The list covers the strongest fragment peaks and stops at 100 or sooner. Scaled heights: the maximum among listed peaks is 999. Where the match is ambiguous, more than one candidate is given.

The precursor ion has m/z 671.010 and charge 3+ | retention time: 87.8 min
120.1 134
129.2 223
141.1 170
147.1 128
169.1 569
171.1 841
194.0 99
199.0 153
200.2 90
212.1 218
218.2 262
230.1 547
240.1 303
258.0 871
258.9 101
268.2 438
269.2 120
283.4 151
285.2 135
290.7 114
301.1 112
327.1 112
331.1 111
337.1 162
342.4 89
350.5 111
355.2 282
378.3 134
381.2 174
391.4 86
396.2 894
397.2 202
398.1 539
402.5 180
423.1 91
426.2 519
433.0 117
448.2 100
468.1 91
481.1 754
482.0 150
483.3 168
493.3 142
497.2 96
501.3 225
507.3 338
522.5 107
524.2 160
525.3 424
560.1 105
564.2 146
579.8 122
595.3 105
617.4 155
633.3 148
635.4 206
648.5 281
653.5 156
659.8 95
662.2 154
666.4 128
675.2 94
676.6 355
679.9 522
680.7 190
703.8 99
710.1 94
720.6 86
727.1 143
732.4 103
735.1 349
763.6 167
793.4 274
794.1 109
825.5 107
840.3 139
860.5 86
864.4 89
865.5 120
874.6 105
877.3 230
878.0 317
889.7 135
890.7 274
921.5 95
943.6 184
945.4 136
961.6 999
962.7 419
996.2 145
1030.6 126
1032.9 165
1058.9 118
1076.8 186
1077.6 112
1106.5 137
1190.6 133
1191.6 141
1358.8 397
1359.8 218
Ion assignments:
- 961.6: y_9
- 171.1: b_2
- 230.1: a_3
- 679.9: y_13^2
- 426.2: b_5
- 525.3: b_6
- 962.7: y_9 isotope
- 1358.8: y_13
- 507.3: b_6-H2O
- 240.1: b_3-H2O
- 355.2: b_4
- 648.5: y_6
- 793.4: y_15^2 or a_9
- 218.2: y_2
- 501.3: y_5
- 1359.8: y_13 isotope
- 635.4: b_7-H2O
- 763.6: y_7
- 120.1: immonium F
- 1190.6: y_11
- 147.1: y_1
- 433.0: y_8^2
- 732.4: b_8-H2O
- 864.4: y_8
Interpretation: [Formyl]-AASPAVQPANDPTDFVALAK
ID confidence: very likely
Modifications: formylation on the N-terminus
Monoisotopic mass: 2010.0058 Da
Matched intensity: 36%
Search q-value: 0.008

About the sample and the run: This sample is of Methylorubrum extorquens PA1 origin. Conditions of this sample: strain: PA1; material: bacterial cells. The proteins were cleaved with trypsin. MS/MS on Orbitrap Fusion, fragmentation by HCD. Fragment masses are of low resolution, good to about 0.5 m/z.